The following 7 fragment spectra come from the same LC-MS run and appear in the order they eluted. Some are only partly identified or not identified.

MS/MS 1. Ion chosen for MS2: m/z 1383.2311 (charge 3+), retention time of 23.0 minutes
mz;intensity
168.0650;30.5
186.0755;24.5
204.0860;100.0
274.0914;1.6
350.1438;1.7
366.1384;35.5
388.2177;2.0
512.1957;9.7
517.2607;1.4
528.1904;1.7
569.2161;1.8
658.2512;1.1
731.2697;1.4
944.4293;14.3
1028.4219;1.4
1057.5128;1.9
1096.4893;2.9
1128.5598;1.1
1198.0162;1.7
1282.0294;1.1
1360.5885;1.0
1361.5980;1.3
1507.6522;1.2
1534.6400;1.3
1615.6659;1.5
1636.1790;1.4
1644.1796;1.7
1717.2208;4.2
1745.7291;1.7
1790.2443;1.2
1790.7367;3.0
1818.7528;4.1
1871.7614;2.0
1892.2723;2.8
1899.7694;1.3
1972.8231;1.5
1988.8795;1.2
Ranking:
#1 WNNTGC(cam)QALPSQDEGPSK carrying about 2159 Da of N-glycan of unsettled composition (prob. 90%)
Neutral mass: 4146.671 Da
Ion assignments: 204.09 = HexNAc, 366.14 = HexHexNAc, 168.07 = HexNAc-2H2O, 186.08 = HexNAc-H2O, 944.43 = y9, 512.20 = HexHexNAcFuc, 388.22 = y4, 1057.51 = y10, 528.19 = Hex2HexNAc, 1198.02 = Y2²⁺, 517.26 = y5, 1028.42 = b9-NH3, 1988.88 = Y0, 1128.56 = y11

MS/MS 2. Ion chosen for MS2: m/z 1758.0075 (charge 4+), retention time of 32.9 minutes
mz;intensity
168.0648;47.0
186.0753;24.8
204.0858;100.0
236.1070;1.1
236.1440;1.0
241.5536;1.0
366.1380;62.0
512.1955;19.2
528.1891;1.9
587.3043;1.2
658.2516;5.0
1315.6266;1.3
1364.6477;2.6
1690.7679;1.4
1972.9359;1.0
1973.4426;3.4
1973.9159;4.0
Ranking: none found
Neutral mass: 7028.001 Da

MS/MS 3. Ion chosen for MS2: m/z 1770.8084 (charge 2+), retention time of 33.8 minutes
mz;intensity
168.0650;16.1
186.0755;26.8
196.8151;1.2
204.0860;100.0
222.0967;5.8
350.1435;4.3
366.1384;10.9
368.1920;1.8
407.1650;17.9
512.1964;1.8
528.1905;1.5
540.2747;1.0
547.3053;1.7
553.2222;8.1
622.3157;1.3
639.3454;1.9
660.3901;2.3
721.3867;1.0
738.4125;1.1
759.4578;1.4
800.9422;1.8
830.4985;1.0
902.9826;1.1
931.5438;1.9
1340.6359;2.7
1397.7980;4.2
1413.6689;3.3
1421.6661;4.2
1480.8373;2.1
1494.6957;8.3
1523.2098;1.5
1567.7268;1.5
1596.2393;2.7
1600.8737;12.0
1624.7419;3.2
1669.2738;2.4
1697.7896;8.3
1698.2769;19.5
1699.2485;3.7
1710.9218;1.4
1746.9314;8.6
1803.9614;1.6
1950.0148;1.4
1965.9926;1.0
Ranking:
#1 VPGNVTAVLGETLK carrying about 2143 Da of N-glycan of unsettled composition (prob. 90%)
Neutral mass: 3539.602 Da
Ion assignments: 204.09 = HexNAc, 186.08 = HexNAc-H2O, 168.07 = HexNAc-2H2O, 1600.87 = Y1, 366.14 = HexHexNAc, 1746.93 = Y1+Fuc, 1397.80 = Y0, 660.39 = y6, 931.54 = y9, 639.35 = b7, 512.20 = HexHexNAcFuc, 368.19 = b4, 800.94 = Y1²⁺, 547.31 = y5, 1803.96 = Y2, 528.19 = Hex2HexNAc, 759.46 = y7, 1950.01 = Y2+Fuc, 622.32 = b7-NH3, 738.41 = b8, 830.50 = y8, 540.27 = internal PGNVTA, 721.39 = b8-NH3, 1965.99 = Y3

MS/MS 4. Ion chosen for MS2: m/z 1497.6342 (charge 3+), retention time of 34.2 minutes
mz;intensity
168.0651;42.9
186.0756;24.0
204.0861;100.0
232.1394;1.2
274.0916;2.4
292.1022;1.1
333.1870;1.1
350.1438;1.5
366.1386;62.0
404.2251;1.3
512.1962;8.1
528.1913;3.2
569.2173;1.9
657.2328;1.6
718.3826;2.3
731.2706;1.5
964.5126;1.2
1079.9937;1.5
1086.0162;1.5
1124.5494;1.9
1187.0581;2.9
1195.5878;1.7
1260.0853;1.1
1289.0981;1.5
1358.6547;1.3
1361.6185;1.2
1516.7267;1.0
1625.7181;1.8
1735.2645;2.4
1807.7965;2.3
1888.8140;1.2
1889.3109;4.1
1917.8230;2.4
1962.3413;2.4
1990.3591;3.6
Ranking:
#1 ITPNNNGTYAC(cam)FVSNLATGR, glycosylated (about 2321 Da of glycan, composition uncertain) (prob. 90%)
Neutral mass: 4489.881 Da
Ion assignments: 204.09 = HexNAc, 366.14 = HexHexNAc, 168.07 = HexNAc-2H2O, 186.08 = HexNAc-H2O, 512.20 = HexHexNAcFuc, 528.19 = Hex2HexNAc, 1187.06 = Y1²⁺, 718.38 = y7, 1124.55 = y10, 1195.59 = y11, 1358.65 = y12, 404.23 = y4, 1361.62 = Y2+Fuc²⁺, 232.14 = y2, 964.51 = y9, 333.19 = y3, 1260.09 = Y1+Fuc²⁺, 1516.73 = y14

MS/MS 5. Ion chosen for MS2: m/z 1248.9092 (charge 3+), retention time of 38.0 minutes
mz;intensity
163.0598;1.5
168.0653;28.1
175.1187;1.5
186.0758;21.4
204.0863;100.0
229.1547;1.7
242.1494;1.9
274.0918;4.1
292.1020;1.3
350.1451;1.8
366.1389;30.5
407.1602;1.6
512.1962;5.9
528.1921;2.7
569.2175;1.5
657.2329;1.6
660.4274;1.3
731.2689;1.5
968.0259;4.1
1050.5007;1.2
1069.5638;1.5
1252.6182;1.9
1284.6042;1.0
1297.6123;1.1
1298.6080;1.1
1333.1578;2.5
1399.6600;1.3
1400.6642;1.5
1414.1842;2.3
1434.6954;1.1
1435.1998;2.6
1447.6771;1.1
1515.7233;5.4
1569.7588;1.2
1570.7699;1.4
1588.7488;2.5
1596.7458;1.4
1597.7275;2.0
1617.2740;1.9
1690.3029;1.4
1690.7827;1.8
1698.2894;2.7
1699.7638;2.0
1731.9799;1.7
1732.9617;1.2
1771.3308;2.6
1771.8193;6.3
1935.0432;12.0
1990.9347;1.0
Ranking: unknown
Neutral mass: 3743.706 Da

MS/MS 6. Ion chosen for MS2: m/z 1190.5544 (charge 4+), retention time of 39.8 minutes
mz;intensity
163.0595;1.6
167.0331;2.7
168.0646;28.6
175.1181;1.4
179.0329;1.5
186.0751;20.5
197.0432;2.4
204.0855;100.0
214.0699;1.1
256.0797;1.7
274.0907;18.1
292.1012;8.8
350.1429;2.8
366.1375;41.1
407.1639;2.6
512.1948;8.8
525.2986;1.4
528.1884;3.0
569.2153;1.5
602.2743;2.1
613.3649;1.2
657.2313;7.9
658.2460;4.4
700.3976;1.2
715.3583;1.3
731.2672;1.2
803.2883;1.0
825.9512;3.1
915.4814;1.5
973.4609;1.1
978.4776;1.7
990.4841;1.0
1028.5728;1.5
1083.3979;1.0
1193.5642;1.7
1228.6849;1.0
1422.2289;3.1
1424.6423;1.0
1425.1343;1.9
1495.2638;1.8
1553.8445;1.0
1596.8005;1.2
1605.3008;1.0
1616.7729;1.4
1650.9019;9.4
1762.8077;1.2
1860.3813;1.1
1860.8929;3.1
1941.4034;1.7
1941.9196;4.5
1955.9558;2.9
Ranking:
#1 SNYTPITNVPPEVTVLTNSPVELR with an N-glycan of about 2118 Da, composition not settled, taking the precursor as the M+1 isotope peak (prob. 90%)
Neutral mass: 4758.188 Da
Ion assignments: 204.09 = HexNAc, 366.14 = HexHexNAc, 168.06 = HexNAc-2H2O, 186.08 = HexNAc-H2O, 1650.90 = y15, 512.19 = HexHexNAcFuc, 825.95 = y15²⁺, 1422.23 = Y1²⁺, 528.19 = Hex2HexNAc, 1495.26 = Y1+Fuc²⁺, 915.48 = y8, 1028.57 = y9, 175.12 = y1, 525.30 = internal PITNV, 700.40 = y6, 613.36 = y5, 1596.80 = Y2+Fuc²⁺, 973.46 = b9-NH3, 1228.68 = y11, 1553.84 = y14, 990.48 = b9

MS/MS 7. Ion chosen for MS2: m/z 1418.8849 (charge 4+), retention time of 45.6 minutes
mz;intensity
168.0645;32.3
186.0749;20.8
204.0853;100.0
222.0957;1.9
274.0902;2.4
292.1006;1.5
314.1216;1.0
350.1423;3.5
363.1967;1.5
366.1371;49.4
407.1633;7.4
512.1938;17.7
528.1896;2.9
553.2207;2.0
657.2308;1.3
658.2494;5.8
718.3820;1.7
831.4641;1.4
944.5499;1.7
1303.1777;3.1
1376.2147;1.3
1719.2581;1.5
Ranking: not identified
Neutral mass: 5671.510 Da

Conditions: Proteolysis was carried out with trypsin. Spectra were acquired by HCD fragmentation.